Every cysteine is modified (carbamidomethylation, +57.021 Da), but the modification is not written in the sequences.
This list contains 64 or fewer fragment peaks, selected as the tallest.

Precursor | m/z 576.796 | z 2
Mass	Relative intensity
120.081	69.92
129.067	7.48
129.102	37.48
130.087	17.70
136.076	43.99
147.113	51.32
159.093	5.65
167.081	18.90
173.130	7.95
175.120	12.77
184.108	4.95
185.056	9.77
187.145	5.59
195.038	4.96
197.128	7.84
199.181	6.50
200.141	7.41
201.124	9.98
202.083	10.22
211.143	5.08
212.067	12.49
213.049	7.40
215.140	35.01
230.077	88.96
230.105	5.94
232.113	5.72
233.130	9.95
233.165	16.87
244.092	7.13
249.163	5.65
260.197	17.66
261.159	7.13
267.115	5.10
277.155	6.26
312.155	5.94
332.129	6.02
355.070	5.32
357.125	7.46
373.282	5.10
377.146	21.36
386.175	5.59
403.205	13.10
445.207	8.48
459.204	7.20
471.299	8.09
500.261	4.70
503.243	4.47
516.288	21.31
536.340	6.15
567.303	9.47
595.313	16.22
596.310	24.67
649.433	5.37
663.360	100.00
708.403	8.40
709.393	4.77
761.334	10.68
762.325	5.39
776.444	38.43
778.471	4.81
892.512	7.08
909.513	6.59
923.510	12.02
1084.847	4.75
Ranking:
- DNFIFINNR (99%)
Calculated mass: 1151.5724 Da
Share of listed intensity explained: 45%
Neutral mass: 1151.577 Da
Order not fixed by the main ion series: D1-N2
Assignments: 175.120 y1; 403.205 y3; 516.288 y4; 663.360 y5; 776.444 y6; 923.510 y7; 230.077 b2; 377.146 b3; 386.175 y3-NH3; 212.067 b2-H2O; 213.049 b2-NH3; 202.083 a2; 233.165 FI-CO internal; 261.159 FI internal; 120.081 F immonium

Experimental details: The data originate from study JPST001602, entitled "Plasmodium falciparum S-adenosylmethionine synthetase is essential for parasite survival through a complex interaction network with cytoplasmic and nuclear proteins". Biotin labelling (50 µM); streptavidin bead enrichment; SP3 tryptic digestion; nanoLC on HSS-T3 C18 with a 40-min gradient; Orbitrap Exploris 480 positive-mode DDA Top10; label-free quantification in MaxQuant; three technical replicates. Sample conditions: organism: Plasmodium falciparum; strain: NF54; extract: streptavidin pull-down of biotinylated proteins; method: nanoLC-MS/MS Orbitrap Exploris 480 DDA positive mode. Protease: trypsin. The technique used to fragment the peptides was HCD.